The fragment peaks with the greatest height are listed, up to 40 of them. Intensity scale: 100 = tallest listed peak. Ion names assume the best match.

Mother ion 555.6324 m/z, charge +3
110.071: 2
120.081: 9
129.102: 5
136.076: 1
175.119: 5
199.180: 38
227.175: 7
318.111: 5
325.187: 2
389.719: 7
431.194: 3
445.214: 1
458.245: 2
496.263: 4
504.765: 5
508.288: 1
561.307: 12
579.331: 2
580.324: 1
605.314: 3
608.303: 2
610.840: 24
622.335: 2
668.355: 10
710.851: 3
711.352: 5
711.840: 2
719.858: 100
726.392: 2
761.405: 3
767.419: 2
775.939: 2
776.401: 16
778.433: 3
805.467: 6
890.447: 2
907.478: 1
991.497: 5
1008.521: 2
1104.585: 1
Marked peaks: imm F = 120.08, y1 = 175.12, a2 = 199.18, b2 = 227.18, CDV internal = 318.11, y7 2+ = 389.72, ICDV internal = 431.19, b4 = 445.21, y4-NH3 = 458.25, y9 2+ = 504.77, y10 2+ = 561.31, y5-NH3 = 605.31, y11 2+ = 610.84, y12 2+ = 668.36, y13-H2O 2+ = 710.85, y13-NH3 2+ = 711.35, y13 2+ = 719.86, y7-NH3 = 761.41, y14 2+ = 776.40, y7 = 778.43, y8-NH3 = 890.45, y8 = 907.48, y9-NH3 = 991.50, y9 = 1008.52, y10-NH3 = 1104.59
Putative peptide: LICDVLTEGVFGSRR, very strong
Modified residues: none; Elemental formula: C72H121N21O22S; Error: +2.3 ppm; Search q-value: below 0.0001; Species: Akkermansia muciniphila; Stretches of unproven order: G9-R14

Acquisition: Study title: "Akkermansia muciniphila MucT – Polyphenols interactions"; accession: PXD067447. Taxonomy: Akkermansia muciniphila ATCC BAA-835. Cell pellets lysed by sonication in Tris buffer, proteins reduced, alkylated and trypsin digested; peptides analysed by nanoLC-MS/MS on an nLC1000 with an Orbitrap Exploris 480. Cleaved with trypsin. Acquired on Orbitrap Exploris 480 with HCD.